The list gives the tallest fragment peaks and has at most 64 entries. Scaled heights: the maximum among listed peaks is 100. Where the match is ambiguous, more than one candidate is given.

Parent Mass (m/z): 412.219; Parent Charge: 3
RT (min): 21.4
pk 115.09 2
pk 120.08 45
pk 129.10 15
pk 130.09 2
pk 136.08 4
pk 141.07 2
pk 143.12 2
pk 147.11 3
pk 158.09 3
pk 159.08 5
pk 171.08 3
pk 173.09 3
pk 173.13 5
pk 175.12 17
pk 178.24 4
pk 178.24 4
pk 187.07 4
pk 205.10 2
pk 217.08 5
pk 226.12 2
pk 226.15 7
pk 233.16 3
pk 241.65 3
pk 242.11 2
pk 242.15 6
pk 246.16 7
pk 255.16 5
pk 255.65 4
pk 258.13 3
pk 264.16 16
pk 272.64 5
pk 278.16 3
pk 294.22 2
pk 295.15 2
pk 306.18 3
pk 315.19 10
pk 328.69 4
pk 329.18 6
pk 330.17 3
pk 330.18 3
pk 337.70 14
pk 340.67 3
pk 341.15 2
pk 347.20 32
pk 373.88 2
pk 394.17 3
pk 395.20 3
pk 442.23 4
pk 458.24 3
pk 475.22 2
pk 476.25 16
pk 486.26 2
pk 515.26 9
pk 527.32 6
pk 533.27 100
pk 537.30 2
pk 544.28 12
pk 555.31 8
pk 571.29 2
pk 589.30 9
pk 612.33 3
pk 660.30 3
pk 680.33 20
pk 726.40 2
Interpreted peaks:
- 136.08: immonium Y
- 158.09: y1-NH3
- 173.09: b3^2
- 175.12: y1
- 278.16: b5^2
- 340.67: y5^2
- 442.23: b4
- 527.32: a5
- 537.30: b5-H2O
- 555.31: b5
- 680.33: y5
Possible peptides:
- KESPLLNDYR: 0.90
Theoretical neutral mass: 1233.6354 Da
Backbone bonds with an ion: 4 of 9
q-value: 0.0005
Order not fixed by the main ion series: K1-S3, L6-Y9

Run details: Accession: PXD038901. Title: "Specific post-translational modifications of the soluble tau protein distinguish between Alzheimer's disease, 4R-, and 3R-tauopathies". Species sampled: Homo sapiens. Conditions of this sample: material: post mortem brain cortex. Proteins were subjected to digestion with trypsin. How were the spectra acquired? On Orbitrap Fusion Lumos, using HCD.